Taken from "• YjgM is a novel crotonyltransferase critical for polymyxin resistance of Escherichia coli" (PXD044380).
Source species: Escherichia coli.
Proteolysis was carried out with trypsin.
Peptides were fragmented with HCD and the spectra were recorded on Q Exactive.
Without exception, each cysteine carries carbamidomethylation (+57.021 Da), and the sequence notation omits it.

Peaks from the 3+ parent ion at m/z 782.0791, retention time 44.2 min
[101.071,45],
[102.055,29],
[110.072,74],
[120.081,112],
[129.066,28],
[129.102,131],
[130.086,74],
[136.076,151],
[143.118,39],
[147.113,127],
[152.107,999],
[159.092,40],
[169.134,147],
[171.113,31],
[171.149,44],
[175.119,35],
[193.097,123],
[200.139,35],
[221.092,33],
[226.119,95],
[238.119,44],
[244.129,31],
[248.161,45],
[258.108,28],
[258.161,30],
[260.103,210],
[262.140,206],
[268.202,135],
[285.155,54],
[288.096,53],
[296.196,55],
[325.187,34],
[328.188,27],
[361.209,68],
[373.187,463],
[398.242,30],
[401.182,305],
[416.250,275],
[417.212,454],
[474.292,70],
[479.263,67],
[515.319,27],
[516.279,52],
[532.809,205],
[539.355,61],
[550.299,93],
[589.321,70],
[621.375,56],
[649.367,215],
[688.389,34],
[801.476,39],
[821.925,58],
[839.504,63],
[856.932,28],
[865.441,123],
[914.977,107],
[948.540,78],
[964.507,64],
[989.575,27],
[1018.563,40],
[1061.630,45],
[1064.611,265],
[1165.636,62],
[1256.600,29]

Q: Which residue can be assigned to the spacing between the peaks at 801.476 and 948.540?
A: Taking the difference yields 147.064, in agreement with phenylalanine (F), residue mass 147.068.

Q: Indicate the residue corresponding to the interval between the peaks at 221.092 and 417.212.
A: The residue mass of lysine (K) with crotonylation is 196.121, which matches the gap of 196.120.

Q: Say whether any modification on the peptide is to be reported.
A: Yes, this peptide carries crotonylation on K3.

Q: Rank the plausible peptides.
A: GYK[+68.0262]VVSGGTDNHLFLVDLVDK
Probability correct: 0.99

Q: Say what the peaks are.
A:
147.113 → y1
262.140 → y2
361.209 → y3
474.292 → y4
589.321 → y5
688.389 → y6
801.476 → y7
948.540 → y8
1061.630 → y9
821.925 → y15^2
865.441 → y16^2
914.977 → y17^2
964.507 → y18^2
221.092 → b2
417.212 → b3
516.279 → b4
129.102 → y1-H2O
130.086 → y1-NH3
244.129 → y2-H2O
856.932 → y16-NH3^2
193.097 → a2
328.188 → int. LVD
110.072 → imm(H)
120.081 → imm(F)
136.076 → imm(Y)

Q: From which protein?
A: Serine hydroxymethyltransferase (glyA, Q8XA55), residues 306 to 326.

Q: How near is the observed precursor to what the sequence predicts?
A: Calc. m/z 782.0776, error +1.9 ppm.

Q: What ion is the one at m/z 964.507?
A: m/z 964.507, ion y18^2, the last 18 residues (VVSGGTDNHLFLVDLVDK), charge 2+.